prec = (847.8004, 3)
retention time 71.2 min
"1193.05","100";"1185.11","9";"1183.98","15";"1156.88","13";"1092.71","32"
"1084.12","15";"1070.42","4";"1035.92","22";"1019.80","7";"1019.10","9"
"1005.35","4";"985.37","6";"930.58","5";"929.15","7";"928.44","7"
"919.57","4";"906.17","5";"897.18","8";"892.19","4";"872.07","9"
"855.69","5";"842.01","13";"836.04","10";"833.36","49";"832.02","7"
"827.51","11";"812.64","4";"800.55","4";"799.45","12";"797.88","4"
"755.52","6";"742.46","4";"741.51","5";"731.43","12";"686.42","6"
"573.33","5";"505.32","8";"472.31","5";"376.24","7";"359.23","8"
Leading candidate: unknown

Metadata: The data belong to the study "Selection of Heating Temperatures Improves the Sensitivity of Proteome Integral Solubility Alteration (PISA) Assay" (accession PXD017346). Derived from Homo sapiens. The sample: material: cell line lysate. Digestion: trypsin. Data were collected with CID fragmentation on Orbitrap Fusion. Fragment masses are of low resolution, good to about 0.5 m/z.